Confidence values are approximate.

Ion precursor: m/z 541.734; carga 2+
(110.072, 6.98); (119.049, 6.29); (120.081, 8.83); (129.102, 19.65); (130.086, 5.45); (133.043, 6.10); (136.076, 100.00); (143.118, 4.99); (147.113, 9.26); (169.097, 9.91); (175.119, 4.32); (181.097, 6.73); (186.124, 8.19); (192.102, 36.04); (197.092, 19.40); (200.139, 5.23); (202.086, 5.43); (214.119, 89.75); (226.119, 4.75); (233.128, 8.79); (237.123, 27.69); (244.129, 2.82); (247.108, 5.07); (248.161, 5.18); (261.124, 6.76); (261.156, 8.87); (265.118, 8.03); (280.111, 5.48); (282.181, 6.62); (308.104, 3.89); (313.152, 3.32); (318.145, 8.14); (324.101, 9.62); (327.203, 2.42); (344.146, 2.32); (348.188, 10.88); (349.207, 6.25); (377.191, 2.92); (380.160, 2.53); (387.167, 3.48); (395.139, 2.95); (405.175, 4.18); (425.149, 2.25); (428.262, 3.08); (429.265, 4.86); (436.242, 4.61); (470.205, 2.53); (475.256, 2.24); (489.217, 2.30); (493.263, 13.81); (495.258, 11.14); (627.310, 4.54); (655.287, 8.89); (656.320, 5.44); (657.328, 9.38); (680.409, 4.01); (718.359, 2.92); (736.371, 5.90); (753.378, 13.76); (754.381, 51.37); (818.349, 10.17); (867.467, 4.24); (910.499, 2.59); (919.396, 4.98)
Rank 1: YTYC[Carbamidomethyl]FSNK, 0.99
Modified residues: carbamidomethylation on C4 | Calculated mass: 1081.4539 Da | Share of listed intensity explained: 37% | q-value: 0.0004 | Order taken from the database: none
Peak identities:
(110.072, 6.98) [unknown]; (119.049, 6.29) [unknown]; (120.081, 8.83) [Imm-F]; (129.102, 19.65) [y1-H2O+]; (130.086, 5.45) [y1-NH3+]; (133.043, 6.10) [Imm-C(cam)]; (136.076, 100.00) [Imm-Y]; (143.118, 4.99) [unknown]; (147.113, 9.26) [y1+]; (169.097, 9.91) [unknown]; (175.119, 4.32) [unknown]; (181.097, 6.73) [unknown]; (186.124, 8.19) [unknown]; (192.102, 36.04) [unknown]; (197.092, 19.40) [unknown]; (200.139, 5.23) [unknown]; (202.086, 5.43) [unknown]; (214.119, 89.75) [unknown]; (226.119, 4.75) [unknown]; (233.128, 8.79) [unknown]; (237.123, 27.69) [a2+]; (244.129, 2.82) [y2-NH3+]; (247.108, 5.07) [b2-H2O+]; (248.161, 5.18) [unknown]; (261.124, 6.76) [unknown]; (261.156, 8.87) [y2+]; (265.118, 8.03) [b2+]; (280.111, 5.48) [unknown]; (282.181, 6.62) [unknown]; (308.104, 3.89) [unknown]; (313.152, 3.32) [unknown]; (318.145, 8.14) [unknown]; (324.101, 9.62) [unknown]; (327.203, 2.42) [unknown]; (344.146, 2.32) [unknown]; (348.188, 10.88) [y3+]; (349.207, 6.25) [unknown]; (377.191, 2.92) [unknown]; (380.160, 2.53) [unknown]; (387.167, 3.48) [unknown]; (395.139, 2.95) [C[Carbamidomethyl]FS internal]; (405.175, 4.18) [unknown]; (425.149, 2.25) [TYC[Carbamidomethyl] internal]; (428.262, 3.08) [unknown]; (429.265, 4.86) [unknown]; (436.242, 4.61) [unknown]; (470.205, 2.53) [unknown]; (475.256, 2.24) [unknown]; (489.217, 2.30) [unknown]; (493.263, 13.81) [unknown]; (495.258, 11.14) [y4+]; (627.310, 4.54) [unknown]; (655.287, 8.89) [y5+]; (656.320, 5.44) [unknown]; (657.328, 9.38) [unknown]; (680.409, 4.01) [unknown]; (718.359, 2.92) [unknown]; (736.371, 5.90) [unknown]; (753.378, 13.76) [unknown]; (754.381, 51.37) [unknown]; (818.349, 10.17) [y6+]; (867.467, 4.24) [unknown]; (910.499, 2.59) [unknown]; (919.396, 4.98) [y7+]

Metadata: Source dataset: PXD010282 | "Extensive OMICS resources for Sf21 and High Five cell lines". Species listed for the study: Spodoptera frugiperda and Trichoplusia ni. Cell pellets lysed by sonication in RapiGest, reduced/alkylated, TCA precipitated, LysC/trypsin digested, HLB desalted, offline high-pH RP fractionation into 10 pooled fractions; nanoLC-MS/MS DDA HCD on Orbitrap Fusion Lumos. Sample conditions: strain: Sf21; material: cells; extract: tryptic peptides, high pH reversed-phase prefractionated; method: MaxQuant Andromeda peak list, HCD FTMS. Protease: trypsin. Where isotope peaks gave a fragment's charge, it was converted to its singly charged m/z.